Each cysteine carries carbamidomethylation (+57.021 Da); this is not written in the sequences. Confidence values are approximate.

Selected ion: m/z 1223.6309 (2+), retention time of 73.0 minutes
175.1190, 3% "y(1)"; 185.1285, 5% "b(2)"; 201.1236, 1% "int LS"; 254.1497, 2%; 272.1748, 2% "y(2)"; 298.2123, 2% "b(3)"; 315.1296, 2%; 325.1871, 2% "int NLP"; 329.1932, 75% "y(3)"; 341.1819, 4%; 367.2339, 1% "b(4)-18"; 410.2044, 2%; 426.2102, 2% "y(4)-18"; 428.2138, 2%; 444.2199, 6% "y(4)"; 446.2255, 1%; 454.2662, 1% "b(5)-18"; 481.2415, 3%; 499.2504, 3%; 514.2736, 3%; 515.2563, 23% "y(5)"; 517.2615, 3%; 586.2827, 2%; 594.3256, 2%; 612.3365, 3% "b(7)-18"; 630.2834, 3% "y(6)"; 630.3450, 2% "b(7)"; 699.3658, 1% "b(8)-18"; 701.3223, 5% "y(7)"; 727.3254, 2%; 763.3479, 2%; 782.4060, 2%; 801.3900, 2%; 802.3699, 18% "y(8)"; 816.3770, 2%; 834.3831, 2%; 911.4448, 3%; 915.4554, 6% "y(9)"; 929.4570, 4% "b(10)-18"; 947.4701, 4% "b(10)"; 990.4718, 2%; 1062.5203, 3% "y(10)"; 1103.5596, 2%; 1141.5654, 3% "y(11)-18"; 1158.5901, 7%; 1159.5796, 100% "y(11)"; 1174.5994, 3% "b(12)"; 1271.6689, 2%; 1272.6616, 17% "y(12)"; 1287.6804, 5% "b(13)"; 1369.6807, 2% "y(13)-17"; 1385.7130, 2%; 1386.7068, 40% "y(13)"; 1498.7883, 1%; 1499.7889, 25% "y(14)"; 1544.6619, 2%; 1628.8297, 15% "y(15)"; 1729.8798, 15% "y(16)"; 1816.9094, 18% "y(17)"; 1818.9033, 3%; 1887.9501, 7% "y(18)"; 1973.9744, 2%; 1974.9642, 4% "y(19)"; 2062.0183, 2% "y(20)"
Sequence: IALSSSASTEINLPFITADAN[Deamidated]GPR (prob. 0.99)
Molecular formula: C106H172N28O38 | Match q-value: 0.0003 | Stretches of unproven order: I1-A2

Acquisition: Sample details: organism: Treponema phagedenis; material: cell pellet. The proteins had been digested by trypsin. These spectra were measured on Q Exactive.